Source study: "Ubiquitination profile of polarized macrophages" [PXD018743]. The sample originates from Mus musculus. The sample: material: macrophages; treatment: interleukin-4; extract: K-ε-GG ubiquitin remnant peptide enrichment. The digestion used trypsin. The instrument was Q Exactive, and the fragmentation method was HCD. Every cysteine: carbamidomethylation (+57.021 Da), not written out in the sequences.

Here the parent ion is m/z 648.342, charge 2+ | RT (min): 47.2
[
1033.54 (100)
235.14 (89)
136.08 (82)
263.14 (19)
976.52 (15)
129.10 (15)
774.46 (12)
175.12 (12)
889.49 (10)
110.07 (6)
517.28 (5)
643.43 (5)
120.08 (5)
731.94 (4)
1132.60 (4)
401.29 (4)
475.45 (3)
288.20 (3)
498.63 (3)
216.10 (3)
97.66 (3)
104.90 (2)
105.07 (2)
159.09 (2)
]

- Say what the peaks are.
  175.12: y1 | 288.20: y2 | 401.29: y3 | 643.43: y4 | 774.46: y5 | 889.49: y6 | 976.52: y7 | 1033.54: y8 | 517.28: y8(2+) | 1132.60: y9 | 263.14: b2 | 235.14: a2 | 136.08: imm(Y)

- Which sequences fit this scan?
  YVGSDMK[GG]LLR - 0.99

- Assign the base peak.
  At m/z 1033.54: y8, corresponding to the last 8 residues (GSDMKLLR), charge 1+.

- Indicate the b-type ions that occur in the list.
  b2.